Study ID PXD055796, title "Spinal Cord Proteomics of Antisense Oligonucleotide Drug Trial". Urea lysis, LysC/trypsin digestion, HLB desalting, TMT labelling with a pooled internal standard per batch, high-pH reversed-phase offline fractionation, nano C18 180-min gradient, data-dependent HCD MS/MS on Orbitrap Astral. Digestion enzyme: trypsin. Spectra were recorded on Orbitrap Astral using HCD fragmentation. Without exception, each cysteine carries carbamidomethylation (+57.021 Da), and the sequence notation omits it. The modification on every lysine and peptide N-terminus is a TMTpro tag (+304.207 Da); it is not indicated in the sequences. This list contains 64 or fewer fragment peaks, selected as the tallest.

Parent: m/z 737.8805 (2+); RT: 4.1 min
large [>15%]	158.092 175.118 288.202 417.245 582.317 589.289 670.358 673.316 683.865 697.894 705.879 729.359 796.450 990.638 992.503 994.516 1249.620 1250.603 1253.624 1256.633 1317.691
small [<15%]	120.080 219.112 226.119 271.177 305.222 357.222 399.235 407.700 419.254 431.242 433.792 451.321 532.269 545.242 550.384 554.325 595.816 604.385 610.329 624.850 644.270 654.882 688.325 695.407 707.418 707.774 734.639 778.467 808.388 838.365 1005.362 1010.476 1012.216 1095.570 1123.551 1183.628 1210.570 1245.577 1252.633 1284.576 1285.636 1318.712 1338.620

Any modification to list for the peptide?
Yes, list oxidation on M5.

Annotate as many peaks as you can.
175.12 y1 +R
288.20 y2 +L
417.25 y3 +E
532.27 y4 +D
419.25 b1 +N
582.32 b2 +Y
695.41 b3 +I
796.45 b4 +T
158.09 y1-NH3
271.18 y2-NH3
399.24 y3-H2O
992.50 y8-CH4SO
994.52 b6-CH4SO
1123.55 b7-CH4SO
554.33 a2
705.88 precursor-CH4SO++
729.36 precursor-NH3++

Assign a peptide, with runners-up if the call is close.
NYITM[+15.9949]DELR (firm, 99%)

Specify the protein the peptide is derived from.
Alpha-actinin-1 (ACTN1, P12814), residues 841 to 849.

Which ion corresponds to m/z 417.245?
m/z 417.245 is identified as y3, representing the last 3 residues (ELR), charge 1+.

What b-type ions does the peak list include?
b1, b2, b3 and b4.

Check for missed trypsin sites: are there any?
It has none.